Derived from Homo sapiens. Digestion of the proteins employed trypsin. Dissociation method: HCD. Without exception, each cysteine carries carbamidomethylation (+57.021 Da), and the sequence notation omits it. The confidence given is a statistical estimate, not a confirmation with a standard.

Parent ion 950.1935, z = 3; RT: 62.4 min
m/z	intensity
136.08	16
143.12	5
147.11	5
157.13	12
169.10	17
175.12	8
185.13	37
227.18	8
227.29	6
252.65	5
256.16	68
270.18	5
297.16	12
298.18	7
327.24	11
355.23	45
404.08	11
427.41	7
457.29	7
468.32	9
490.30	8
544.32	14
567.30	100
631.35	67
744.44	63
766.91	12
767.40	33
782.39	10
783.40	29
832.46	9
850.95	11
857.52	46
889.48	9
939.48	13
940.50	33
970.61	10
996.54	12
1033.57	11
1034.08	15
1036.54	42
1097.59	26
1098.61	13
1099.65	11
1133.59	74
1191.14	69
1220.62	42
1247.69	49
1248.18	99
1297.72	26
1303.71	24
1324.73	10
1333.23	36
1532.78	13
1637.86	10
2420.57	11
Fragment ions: 147.11 y1 +K, 457.29 y4 +GRP, 544.32 y5 +S, 631.35 y6 +S, 744.44 y7 +L, 857.52 y8 +L, 970.61 y9 +L, 1099.65 y10 +E, 1033.57 y19²⁺, 1191.14 y22²⁺ +GEE, 1247.69 y23²⁺ +L, 185.13 b2 +AL, 256.16 b3 +A, 355.23 b4 +V, 468.32 b5 +L, 1097.59 b11, 996.54 b19²⁺, 1324.73 y12-NH3, 157.13 a2, 327.24 a4, 270.18 int(VLG), 1034.08 y19²⁺ isotope
Candidate peptides:
1. ALAVLGEEGTRPEALELELLLSSGRPK: 0.99
Modifications: none | Theoretical neutral mass: 2847.5706 Da | Source protein: BLOC-2 complex member HPS6 (HPS6, Q86YV9) | Position in protein: 608-634 | Protein's organism: Homo sapiens | Neutral mass: 2847.559 Da | Residues whose order the peaks leave open: A1-L2, G6-E8, G9-R11, P12-L17, G24-P26